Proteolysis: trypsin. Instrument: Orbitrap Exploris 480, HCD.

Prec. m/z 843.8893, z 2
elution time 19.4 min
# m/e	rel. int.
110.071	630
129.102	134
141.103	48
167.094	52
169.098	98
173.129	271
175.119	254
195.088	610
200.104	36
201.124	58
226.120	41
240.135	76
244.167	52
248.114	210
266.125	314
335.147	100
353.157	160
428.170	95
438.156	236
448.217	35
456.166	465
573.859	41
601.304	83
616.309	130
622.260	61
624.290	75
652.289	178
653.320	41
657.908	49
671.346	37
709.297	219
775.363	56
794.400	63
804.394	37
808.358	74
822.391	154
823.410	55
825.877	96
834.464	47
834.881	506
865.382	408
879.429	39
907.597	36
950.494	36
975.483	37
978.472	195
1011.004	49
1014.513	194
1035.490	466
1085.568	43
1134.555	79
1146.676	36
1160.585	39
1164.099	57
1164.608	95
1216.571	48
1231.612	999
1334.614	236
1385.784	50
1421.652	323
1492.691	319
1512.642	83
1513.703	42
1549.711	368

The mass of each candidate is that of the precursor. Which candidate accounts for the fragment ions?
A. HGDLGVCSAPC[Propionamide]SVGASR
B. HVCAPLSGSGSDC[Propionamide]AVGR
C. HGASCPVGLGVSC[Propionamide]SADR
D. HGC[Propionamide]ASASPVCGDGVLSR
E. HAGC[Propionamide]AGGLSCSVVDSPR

Choice C, HGASCPVGLGVSC[Propionamide]SADR. How many b and y ions match? 6 for A, 4 for B, 22 for C, 7 for D and 6 for E.

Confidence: highly likely
Ions assigned: 110.071: immonium H, 167.094: a2+, 175.119: y1+, 195.088: b2+, 248.114: b3-H2O+, 266.125: b3+, 335.147: b4-H2O+, 353.157: b4+, 428.170: a5+, 438.156: b5-H2O+, 448.217: y4+, 456.166: b5+, 616.309: y12++, 622.260: y5+, 624.290: a7+, 652.289: b7+, 775.363: y16++, 794.400: a9+, 808.358: y7+, 822.391: b9+, 834.881: prec-H2O++, 865.382: y8+, 950.494: a11+, 978.472: b11+, 1035.490: y10+, 1134.555: y11+, 1231.612: y12+, 1334.614: y13+, 1421.652: y14+, 1492.691: y15+, 1512.642: b16+, 1549.711: y16+